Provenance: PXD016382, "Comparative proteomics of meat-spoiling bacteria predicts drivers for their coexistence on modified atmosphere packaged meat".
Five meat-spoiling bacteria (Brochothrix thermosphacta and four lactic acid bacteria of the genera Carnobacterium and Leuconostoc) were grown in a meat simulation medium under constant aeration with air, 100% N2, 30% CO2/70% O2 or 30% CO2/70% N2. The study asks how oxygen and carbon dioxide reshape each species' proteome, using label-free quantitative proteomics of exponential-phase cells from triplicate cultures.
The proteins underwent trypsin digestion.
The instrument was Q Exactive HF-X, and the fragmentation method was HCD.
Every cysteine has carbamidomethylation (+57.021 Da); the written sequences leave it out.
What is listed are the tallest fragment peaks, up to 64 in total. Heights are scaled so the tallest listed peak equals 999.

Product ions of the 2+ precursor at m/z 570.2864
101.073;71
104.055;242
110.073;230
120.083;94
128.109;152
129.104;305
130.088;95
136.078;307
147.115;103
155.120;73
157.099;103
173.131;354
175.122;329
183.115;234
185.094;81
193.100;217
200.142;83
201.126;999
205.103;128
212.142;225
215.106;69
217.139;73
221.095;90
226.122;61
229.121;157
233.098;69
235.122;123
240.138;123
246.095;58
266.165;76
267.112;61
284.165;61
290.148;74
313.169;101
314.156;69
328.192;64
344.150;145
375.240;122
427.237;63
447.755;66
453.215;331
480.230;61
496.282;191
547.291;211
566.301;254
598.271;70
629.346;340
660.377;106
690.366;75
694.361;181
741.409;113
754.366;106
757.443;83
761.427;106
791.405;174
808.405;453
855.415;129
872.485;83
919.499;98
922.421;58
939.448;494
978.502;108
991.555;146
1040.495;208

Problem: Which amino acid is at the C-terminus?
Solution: R (arginine).

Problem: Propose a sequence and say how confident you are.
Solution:
1. VTMNQIYDR: confident

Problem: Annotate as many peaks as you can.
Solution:
201.126  b2+
939.448  y7+
808.405  y6+
173.131  a2+
453.215  y3+
175.122  y1+
136.078  imm. Y
566.301  y4+
104.055  imm. M
183.115  b2-H2O+
1040.495  y8+
694.361  y5+
205.103  int TM-CO
290.148  y2+
101.073  imm. Q
314.156  b3-H2O+
233.098  int TM
922.421  y7-NH3+
246.095  int MN

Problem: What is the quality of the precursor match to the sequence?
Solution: Calculated m/z: 570.2793; error: +12.4 ppm.

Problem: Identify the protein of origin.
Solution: 6-phospho-beta-glucosidase (RAK27_03110, A0AAW9K2G9, Carnobacterium maltaromaticum), residues 359 to 367.